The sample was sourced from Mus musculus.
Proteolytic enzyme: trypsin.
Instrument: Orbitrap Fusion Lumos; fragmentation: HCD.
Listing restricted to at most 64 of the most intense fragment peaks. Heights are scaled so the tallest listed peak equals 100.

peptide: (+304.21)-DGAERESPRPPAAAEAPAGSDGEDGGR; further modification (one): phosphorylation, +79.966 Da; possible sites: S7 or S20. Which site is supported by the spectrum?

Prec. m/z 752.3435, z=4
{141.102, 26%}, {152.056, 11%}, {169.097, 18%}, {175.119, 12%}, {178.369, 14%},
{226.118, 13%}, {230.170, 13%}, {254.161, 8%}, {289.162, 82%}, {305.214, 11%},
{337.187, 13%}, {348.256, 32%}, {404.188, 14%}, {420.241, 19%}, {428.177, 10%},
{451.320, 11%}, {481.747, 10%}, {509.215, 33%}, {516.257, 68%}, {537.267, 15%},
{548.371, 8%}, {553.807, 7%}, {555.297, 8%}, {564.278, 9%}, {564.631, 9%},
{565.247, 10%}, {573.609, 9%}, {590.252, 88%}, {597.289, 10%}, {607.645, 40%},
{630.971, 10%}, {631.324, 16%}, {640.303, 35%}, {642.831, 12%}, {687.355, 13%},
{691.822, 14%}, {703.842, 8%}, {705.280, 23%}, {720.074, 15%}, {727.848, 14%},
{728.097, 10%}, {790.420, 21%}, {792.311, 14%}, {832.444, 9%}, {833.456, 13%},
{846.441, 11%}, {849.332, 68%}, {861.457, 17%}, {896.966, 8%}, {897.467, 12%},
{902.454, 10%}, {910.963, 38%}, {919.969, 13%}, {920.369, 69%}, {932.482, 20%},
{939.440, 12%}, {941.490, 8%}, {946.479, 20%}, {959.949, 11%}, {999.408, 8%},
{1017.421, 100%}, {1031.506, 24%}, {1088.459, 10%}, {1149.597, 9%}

S7 is the modified position, so the peptide reads (+304.21)-DGAERES(+79.97)PRPPAAAEAPAGSDGEDGGR. Ion evidence (y9 at 849.332, y10 at 920.369 and y11 at 1017.421) fits S7, not S20.

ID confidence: almost certain
Peak identities:
ion	m/z
y1	175.119
y3	289.162
y4	404.188
y6	590.252
y7	705.280
y8	792.311
y9	849.332
y10	920.369
y11	1017.421
y11++	509.215
y12	1088.459
y20++	939.440
b1	420.241
b6++	481.747
b7++	565.247
b9++	691.822
b13+++	573.609
b14+++	597.289
b15++	959.949
b15+++	640.303
y11-H2O	999.408
b7-H3PO4	1031.506
b7-H3PO4++	516.257
b9-H3PO4++	642.831
b14-H3PO4++	846.441
b15-H3PO4++	910.963
b16-H3PO4++	946.479
precursor-H3PO4++++	727.848
int PA-CO	141.102
int PA	169.097
int PAG	226.118
int PR	254.161
int PPAA	337.187
int PAGSD	428.177
int PPAAAE	537.267
cleaved tag	305.214
precursor-H3PO4++++ iso1	728.097